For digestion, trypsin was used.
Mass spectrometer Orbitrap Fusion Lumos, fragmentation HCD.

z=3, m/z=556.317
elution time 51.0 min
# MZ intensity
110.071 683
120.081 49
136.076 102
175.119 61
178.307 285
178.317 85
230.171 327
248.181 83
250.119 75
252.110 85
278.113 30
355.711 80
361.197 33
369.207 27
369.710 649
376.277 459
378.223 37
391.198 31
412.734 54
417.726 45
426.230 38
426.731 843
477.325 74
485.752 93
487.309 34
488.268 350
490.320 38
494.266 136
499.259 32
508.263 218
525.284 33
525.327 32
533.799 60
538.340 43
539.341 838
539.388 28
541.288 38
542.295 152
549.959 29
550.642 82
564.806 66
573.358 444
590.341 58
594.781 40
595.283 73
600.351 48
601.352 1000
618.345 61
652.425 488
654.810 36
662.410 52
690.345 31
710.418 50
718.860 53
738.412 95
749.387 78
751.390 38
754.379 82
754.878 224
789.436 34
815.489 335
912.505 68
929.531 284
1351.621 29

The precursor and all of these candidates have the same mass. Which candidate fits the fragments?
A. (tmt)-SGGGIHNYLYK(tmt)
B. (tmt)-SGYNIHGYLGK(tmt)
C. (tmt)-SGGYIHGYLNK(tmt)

It's A: (tmt)-SGGGIHNYLYK(tmt). b and y ions that find a matching peak: 14 for A, 1 for B and 2 for C.

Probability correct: 99%
Peaks accounted for:
imm. H: 110.07
imm. Y: 136.08
tag ion: 230.17
internal NY-28: 250.12
internal HN: 252.11
internal NY: 278.11
b6^2: 369.71
y1: 376.28
internal NYL: 391.20
b7-18^2: 417.73
b7^2: 426.73
b4: 488.27
b8-18^2: 499.26
b8^2: 508.26
y6-17^2: 525.28
y6^2: 533.80
y2: 539.34
prec-17^3: 550.64
b9^2: 564.81
a5: 573.36
y7^2: 590.34
b5: 601.35
y3: 652.43
a6: 710.42
b6: 738.41
y4: 815.49
y5-17: 912.51
y5: 929.53